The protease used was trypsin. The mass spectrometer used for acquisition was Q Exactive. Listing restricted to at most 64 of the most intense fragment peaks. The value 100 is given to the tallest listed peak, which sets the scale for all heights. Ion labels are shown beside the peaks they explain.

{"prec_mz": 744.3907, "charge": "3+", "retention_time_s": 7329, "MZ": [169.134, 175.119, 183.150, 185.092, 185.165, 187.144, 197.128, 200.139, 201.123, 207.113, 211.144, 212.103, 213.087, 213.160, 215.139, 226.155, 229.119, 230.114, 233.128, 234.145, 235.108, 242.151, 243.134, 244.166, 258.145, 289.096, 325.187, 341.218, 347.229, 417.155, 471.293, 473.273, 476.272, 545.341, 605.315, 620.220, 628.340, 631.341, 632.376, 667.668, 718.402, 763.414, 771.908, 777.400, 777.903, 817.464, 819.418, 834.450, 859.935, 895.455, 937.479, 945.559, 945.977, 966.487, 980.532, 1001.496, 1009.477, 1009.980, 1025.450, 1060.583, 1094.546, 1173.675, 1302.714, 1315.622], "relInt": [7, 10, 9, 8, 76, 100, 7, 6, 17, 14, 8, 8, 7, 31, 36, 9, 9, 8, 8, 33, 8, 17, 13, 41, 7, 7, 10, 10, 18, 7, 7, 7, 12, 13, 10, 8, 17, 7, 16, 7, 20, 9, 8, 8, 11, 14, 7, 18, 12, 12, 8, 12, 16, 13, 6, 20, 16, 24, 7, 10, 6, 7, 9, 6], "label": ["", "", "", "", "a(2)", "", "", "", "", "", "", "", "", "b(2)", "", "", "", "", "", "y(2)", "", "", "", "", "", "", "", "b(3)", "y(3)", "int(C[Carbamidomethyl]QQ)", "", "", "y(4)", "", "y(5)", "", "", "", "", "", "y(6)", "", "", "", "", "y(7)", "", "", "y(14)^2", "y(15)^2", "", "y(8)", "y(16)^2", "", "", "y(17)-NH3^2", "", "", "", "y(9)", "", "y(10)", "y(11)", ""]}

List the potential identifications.
VLQTAC[Carbamidomethyl]QQELDKVLEEISK (prob. 0.99)

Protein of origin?
Insulin-like growth factor binding protein 2b (LOC127365606, A0A8C4IEX0), residues 167 to 185 (other genes whose proteins hold it: 1).

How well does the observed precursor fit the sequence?
theoretical_mz=744.3911; error=-0.5 ppm.